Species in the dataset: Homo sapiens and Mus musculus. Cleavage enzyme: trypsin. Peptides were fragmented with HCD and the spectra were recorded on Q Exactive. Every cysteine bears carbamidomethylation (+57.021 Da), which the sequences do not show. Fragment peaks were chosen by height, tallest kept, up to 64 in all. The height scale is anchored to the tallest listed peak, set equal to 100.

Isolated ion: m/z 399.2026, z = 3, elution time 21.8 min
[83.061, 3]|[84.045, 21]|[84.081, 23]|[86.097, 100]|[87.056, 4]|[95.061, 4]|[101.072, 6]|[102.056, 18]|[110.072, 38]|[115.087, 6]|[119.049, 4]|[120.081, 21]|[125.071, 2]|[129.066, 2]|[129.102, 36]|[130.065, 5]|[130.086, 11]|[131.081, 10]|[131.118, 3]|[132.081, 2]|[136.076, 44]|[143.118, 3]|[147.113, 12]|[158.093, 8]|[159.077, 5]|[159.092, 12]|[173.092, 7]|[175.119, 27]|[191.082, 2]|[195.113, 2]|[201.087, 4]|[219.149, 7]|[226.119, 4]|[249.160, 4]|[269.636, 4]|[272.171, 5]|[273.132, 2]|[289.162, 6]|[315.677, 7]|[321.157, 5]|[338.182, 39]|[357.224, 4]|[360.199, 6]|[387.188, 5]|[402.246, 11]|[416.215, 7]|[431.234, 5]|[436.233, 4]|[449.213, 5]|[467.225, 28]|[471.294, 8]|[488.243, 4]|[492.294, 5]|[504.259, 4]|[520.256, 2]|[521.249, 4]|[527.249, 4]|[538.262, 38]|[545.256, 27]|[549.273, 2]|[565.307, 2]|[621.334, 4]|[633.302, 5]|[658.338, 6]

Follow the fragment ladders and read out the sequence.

The precursor ion (m/z 399.2026, charge 3+) has a neutral mass of 1194.586 Da.

y ions read from the C-terminal end; the starting point is water plus a proton (19.018):
y1 175.119: +156.101 = R
y2 338.182: +163.063 = Y
y3 467.225: +129.043 = E
y4 538.262: +71.037 = A
The last y ion falls 657.33 short of MH+, which corresponds to residues left unassigned

For the b series, read from the N-terminus and start from a proton (1.007):
b2 159.077: +158.070 = tentatively A + S, or G + T, order unknown
b4 416.215: +257.138 = tentatively E + K, or R + T, order unknown
b5 545.256: +129.041 = E
b6 658.338: +113.082 = L/I

Partial sequence: <gap 158.070><gap 257.138>ELAEYR. Leu and Ile weigh the same, so both are written L.

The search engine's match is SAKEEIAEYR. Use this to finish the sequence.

158.070: SA, 158.069 by calculation
257.138: KE, 257.138 by calculation
Peptide mass: 1194.588 Da (calculated).

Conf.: 0.99
Peaks accounted for:
* 84.045 = imm E-H2O
* 84.081 = imm K-NH3
* 86.097 = imm L/I
* 102.056 = imm E
* 131.081 = a2
* 136.076 = imm Y
* 158.093 = y1-NH3
* 159.077 = b2
* 173.092 = AE-CO internal
* 175.119 = y1
* 201.087 = AE internal
* 269.636 = y4(2+)
* 273.132 = b5(2+)
* 321.157 = y2-NH3
* 338.182 = y2
* 387.188 = KEE internal
* 416.215 = b4
* 449.213 = y3-H2O
* 467.225 = y3
* 520.256 = y4-H2O
* 527.249 = b5-H2O
* 538.262 = y4
* 545.256 = b5
* 658.338 = b6